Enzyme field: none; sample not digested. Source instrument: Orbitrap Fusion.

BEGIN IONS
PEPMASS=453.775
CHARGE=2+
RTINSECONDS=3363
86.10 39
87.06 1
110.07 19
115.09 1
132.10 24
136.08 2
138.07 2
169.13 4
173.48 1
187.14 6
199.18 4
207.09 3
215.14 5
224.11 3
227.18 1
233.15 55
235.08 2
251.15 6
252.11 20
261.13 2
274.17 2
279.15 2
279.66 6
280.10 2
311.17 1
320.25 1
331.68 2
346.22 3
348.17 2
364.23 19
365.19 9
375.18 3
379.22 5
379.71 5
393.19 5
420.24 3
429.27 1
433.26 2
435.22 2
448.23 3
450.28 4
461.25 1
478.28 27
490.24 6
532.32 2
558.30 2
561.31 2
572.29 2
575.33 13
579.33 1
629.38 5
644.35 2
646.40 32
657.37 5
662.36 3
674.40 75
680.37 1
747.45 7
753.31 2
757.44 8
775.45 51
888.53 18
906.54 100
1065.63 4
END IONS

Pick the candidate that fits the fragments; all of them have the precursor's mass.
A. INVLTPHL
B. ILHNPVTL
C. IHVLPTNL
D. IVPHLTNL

B, peptide ILHNPVTL. Counting the matched b and y ions gives 2 for A, 10 for B, 3 for C and 2 for D.

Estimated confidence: 0.99
Labelled peaks:
132.10	y1
233.15	y2
429.27	y4
680.37	y6
227.18	b2
364.23	b3
478.28	b4
575.33	b5
674.40	b6
775.45	b7
215.14	y2-H2O
662.36	y6-H2O
331.68	y6-H2O(2+)
346.22	b3-H2O
461.25	b4-NH3
558.30	b5-NH3
279.66	b5-NH3(2+)
657.37	b6-NH3
757.44	b7-H2O
379.22	b7-H2O(2+)
379.71	b7-NH3(2+)
199.18	a2
450.28	a4
646.40	a6
747.45	a7
906.54	parent
224.11	HN-CO internal
251.15	LH internal
252.11	HN internal
311.17	NPV internal
365.19	LHN internal
448.23	HNPV internal
86.10	L/I immonium
87.06	N immonium
110.07	H immonium